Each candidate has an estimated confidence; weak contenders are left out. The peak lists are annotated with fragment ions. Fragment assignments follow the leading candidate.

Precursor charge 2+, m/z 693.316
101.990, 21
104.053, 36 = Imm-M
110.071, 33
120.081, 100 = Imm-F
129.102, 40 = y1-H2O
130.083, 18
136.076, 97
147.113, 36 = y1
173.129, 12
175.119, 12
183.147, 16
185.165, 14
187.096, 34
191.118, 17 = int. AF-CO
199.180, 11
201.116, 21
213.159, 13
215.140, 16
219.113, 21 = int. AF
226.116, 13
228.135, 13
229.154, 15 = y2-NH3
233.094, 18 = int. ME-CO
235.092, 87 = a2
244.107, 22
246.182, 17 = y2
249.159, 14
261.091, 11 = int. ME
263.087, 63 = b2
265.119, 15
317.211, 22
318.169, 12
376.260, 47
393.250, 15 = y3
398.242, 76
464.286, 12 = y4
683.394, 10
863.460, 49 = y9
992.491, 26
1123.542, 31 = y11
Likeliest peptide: C(mmts)LMEGAGDVAFVK
Confidence: very strong
Runners-up: nothing close
Formula: C59H96N14O18S3; Bonds covered: 6 of 12; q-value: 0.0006; Species: Bos taurus; Measured neutral mass: 1384.617 Da

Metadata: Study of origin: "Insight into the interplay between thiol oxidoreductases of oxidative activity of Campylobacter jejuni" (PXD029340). Sample origin: Campylobacter jejuni subsp. jejuni 81116. Digestion enzyme: trypsin. The data come from Q Exactive.